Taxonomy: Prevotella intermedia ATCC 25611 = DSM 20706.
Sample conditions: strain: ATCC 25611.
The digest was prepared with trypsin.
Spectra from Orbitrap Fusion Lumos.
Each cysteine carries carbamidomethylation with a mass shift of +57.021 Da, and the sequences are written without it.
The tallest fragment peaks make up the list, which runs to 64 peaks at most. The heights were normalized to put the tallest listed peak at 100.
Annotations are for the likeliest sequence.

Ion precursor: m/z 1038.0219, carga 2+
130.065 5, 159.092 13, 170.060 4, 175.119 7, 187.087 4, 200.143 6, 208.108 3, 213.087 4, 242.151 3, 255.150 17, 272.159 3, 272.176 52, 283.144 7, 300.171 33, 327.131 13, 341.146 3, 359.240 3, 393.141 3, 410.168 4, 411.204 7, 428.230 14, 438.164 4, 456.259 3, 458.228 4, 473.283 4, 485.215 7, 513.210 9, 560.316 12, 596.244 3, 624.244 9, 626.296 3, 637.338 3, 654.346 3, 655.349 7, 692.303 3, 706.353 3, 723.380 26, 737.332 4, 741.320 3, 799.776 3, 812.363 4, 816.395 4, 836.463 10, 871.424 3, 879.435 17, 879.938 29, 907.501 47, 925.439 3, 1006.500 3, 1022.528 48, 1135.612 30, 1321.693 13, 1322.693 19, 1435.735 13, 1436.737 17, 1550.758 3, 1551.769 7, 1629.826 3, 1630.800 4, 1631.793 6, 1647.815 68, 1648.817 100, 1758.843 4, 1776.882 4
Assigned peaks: 175.119 -> y1; 359.240 -> y3; 473.283 -> y4; 560.316 -> y5; 723.380 -> y6; 836.463 -> y7; 907.501 -> y8; 1022.528 -> y9; 1135.612 -> y10; 1321.693 -> y11; 1435.735 -> y12; 1550.758 -> y13; 1647.815 -> y14; 300.171 -> b2; 428.230 -> b3; 456.259 -> y4-NH3; 706.353 -> y6-NH3; 1630.800 -> y14-NH3; 1758.843 -> y15-NH3; 879.435 -> y15-H2O^2+; 411.204 -> b3-NH3; 737.332 -> b6-NH3; 272.176 -> a2; 213.087 -> PD internal; 242.151 -> LQ internal; 327.131 -> PDN internal; 341.146 -> QPD internal; 513.210 -> PDNW internal; 626.296 -> PDNWL internal; 741.320 -> PDNWLD internal; 159.092 -> immonium W; 879.938 -> y15-H2O^2+ 13C; 1322.693 -> y11 13C; 1436.737 -> y12 13C; 1631.793 -> y14-NH3 13C; 1648.817 -> y14 13C
Possible sequences:
* WLQPDNWLDAIYSNALR (0.50)
* WLQPDNWIDAIYSNALR (0.50)
Mass alone cannot separate the I and L versions.
Measured neutral mass: 2074.029 Da